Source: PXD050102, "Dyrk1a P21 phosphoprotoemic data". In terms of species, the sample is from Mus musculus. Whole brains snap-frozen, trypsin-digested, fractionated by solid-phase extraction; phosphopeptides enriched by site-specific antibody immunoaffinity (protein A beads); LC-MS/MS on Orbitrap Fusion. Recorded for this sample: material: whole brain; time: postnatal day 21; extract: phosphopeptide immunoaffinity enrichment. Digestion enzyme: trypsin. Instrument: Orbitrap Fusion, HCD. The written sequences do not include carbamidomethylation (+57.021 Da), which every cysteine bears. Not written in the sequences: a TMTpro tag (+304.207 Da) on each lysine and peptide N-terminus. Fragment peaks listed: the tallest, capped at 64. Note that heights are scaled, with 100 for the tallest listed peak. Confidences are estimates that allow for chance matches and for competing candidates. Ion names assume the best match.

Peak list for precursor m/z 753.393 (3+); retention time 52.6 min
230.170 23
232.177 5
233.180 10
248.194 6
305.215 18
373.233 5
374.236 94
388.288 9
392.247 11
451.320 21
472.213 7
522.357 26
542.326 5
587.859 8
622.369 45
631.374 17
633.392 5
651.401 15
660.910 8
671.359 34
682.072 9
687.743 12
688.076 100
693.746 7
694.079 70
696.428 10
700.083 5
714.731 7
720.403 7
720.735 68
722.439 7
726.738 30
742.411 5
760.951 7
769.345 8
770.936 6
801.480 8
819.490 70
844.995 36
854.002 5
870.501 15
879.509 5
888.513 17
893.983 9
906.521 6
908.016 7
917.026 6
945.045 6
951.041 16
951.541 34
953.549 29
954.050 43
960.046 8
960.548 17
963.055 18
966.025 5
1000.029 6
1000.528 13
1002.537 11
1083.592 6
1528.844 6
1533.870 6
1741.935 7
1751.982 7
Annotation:
cleaved tag	305.215
y1	451.320
b1	472.213
y2	522.357
b3-H3PO4	542.326
b6-H3PO4++	587.859
y3-H2O	633.392
y3	651.401
y7-H3PO4++	660.910
y8-H3PO4++	696.428
precursor-H3PO4+++	720.735
y4	722.439
b5-H3PO4	742.411
y9-H3PO4++	760.951
b4	769.345
y5-H2O	801.480
y5	819.490
y11-H3PO4++	844.995
y6-H3PO4	888.513
y11++	893.983
Best candidate: S[Phospho]PAEAKS[Phospho]PAEAK
Conf.: 0.99
Modified residues: phosphorylation on S1 and phosphorylation on S7
Elemental formula: C74[13C]21H161N17[15N]6O34P2
Calculated mass: 2257.1578 Da
Protein match: Neurofilament heavy polypeptide (Nefh, P19246)
Species: Mus musculus